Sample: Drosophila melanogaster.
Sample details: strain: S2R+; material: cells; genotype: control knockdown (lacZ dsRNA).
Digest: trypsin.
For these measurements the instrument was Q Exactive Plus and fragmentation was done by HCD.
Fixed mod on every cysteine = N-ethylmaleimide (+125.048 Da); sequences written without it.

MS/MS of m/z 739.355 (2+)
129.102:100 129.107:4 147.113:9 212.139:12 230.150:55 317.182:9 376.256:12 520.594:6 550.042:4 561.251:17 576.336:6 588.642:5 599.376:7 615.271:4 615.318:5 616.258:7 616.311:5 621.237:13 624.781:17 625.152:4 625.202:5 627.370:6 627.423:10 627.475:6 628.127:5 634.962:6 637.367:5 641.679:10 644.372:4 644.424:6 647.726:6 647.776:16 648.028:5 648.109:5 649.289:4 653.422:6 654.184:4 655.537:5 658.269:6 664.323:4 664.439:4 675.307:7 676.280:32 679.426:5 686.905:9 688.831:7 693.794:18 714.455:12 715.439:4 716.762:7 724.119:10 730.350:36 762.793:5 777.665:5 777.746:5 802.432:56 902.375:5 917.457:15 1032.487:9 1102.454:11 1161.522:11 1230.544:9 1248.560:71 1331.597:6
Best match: TKSEDDPEAETKK
Posterior probability: 0.99
Not ruled out: -
Modified residues: none
Chemical formula: C60H100N16O27
Theoretical neutral mass: 1476.6944 Da
Bonds covered: 9 of 12
Precursor neutral mass: 1476.695 Da
Order not shown by the fragments: P7-E8, A9-E10, T11-K12
Matched peaks:
y1-18: 129.102
y1: 147.113
b2-18: 212.139
b2: 230.150
b3: 317.182
y3: 376.256
b5: 561.251
y5: 576.336
y11^2: 624.781
b6-18: 658.269
b6: 676.280
y12^2: 688.831
precursor-18^2: 730.350
y7: 802.432
b8: 902.375
y8: 917.457
y9: 1032.487
b10: 1102.454
y10: 1161.522
y11-18: 1230.544
y11: 1248.560
b12: 1331.597